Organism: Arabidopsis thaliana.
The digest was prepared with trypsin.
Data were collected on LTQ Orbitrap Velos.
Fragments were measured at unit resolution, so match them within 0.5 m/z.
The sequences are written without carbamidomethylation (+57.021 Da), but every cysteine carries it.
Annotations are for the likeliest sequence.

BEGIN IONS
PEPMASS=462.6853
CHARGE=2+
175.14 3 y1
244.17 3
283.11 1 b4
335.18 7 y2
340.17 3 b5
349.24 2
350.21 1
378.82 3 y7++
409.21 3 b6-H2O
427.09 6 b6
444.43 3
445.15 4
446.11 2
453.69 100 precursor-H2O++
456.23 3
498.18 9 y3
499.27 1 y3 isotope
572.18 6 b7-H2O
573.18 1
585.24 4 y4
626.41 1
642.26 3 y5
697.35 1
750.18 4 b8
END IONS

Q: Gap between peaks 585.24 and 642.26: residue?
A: The observed gap, 57.02, agrees with the residue mass of glycine (G), 57.02.

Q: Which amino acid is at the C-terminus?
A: The residue is arginine (R).

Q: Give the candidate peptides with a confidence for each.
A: [Gln->pyro-Glu]-QGGGGSYCR - secure, 99%